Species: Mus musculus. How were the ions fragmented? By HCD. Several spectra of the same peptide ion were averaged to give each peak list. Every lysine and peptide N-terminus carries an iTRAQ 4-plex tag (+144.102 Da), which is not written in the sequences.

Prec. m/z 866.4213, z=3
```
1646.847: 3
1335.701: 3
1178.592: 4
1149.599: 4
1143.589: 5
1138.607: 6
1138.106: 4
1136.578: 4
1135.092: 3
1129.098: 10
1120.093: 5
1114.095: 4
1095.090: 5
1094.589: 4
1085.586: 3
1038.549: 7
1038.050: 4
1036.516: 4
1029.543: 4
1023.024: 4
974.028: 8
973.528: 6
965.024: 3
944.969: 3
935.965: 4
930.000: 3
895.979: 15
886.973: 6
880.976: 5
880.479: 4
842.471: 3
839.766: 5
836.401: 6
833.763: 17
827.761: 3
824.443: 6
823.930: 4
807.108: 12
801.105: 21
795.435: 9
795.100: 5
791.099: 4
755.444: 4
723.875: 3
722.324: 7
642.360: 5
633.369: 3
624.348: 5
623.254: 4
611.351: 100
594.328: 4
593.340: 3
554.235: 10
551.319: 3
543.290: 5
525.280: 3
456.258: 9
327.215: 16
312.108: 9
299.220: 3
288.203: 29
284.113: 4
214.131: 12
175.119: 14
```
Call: S(+79.97)LESVLSLGPRPTGGGSS(+79.97)PPELR
Estimated confidence: 0.95
Alternatives: none
Chemical formula: C102[13C]3H179N30[15N]O41P2; Calculated monoisotopic mass: 2596.2421 Da; Share of listed intensity explained: 63%; Source protein: Non-receptor tyrosine-protein kinase TNK1 (Tnk1, Q99ML2); Species: Mus musculus; Residues the ladder does not order: L2-E3, S4-S18, P19-E21
Explained peaks: 175.119 [y1], 284.113 [a1], 288.203 [y2], 312.108 [b1], 327.215 [b2-H3PO4], 456.258 [b3-H3PO4], 543.290 [b4-H3PO4], 554.235 [b3], 593.340 [y5-H2O], 594.328 [y5-NH3], 611.351 [y5], 623.254 [b4-H2O], 633.369 [b11-H3PO4(2+)], 642.360 [b5-H3PO4], 722.324 [b5-H2O], 723.875 [y15-H3PO4(2+)], 755.444 [b6-H3PO4], 823.930 [y17-H3PO4(2+)], 824.443 [y17-H3PO4(2+) isotope], 833.763 [prec-H3PO4(3+)], 842.471 [b7-H3PO4], 880.479 [y18-H3PO4(2+)], 880.976 [y18-H3PO4(2+) isotope], 944.969 [b18-H3PO4(2+)], 973.528 [y20-H3PO4(2+)], 974.028 [y20-H3PO4(2+) isotope], 1038.050 [y21-H3PO4(2+)], 1038.549 [y21-H3PO4(2+) isotope], 1094.589 [y22-H3PO4(2+)], 1095.090 [y22-H3PO4(2+) isotope], 1136.578 [y12-H3PO4], 1646.847 [y17-H3PO4]